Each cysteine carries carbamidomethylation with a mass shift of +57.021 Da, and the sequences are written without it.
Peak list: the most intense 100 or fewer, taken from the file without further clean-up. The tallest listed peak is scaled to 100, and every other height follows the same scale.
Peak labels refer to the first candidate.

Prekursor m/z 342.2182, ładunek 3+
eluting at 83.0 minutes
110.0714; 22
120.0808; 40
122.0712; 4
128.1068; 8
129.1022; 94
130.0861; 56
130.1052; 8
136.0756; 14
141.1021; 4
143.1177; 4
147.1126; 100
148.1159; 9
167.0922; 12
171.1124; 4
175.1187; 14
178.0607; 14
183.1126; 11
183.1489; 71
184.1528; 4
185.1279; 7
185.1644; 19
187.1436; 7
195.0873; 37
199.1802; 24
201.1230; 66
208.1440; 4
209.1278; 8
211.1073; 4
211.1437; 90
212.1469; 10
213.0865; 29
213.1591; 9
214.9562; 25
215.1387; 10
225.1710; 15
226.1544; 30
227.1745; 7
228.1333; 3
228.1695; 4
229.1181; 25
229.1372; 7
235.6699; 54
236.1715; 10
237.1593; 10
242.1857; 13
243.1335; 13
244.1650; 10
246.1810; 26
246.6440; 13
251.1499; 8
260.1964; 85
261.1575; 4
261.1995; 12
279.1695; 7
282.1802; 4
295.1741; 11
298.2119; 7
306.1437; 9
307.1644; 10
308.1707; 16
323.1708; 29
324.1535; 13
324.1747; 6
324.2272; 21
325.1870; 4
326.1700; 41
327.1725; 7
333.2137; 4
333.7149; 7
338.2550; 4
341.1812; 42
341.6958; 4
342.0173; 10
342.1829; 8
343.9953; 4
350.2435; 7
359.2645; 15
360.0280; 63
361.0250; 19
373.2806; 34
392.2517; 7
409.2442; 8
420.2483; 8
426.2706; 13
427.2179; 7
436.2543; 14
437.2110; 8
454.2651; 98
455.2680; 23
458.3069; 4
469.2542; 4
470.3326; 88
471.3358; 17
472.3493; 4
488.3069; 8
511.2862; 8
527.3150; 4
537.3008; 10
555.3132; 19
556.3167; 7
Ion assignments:
y1 147.1126
y2 260.1964
y3 373.2806
y3(2+) 187.1436
y4 470.3326
y4(2+) 235.6699
b2 226.1544
b4 454.2651
b5 555.3132
y1-H2O 129.1022
y1-NH3 130.0861
y2-H2O 242.1857
b2-H2O 208.1440
b2-NH3 209.1278
b3-H2O 323.1708
b3-NH3 324.1535
b4-H2O 436.2543
b5-H2O 537.3008
a4 426.2706
a5 527.3150
PLL internal 324.2272
PDL internal 326.1700
PDLT internal 427.2179
y1-H2O iso1 130.1052
y1 iso1 148.1159
y4(2+) iso1 236.1715
y2 iso1 261.1995
b3-H2O iso1 324.1747
PDL internal iso1 327.1725
b4 iso1 455.2680
y4 iso1 471.3358
b5 iso1 556.3167
Best hit: KPDLTPLLK
Match probability: 50%
Other contenders: KPDLTPLIK (prob. 50%)

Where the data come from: The sample: organism: microbial mat metagenome (Epsilon- and Gammaproteobacteria); material: filamentous microbial biofilm; setting: shallow-water marine gas vent, about 3 m depth; extract: total protein, Laemmli buffer and urea, in-gel trypsin digest; method: label-free nanoLC-MS/MS, C18, Q Exactive HF, data-dependent acquisition. Digestion of the proteins employed trypsin.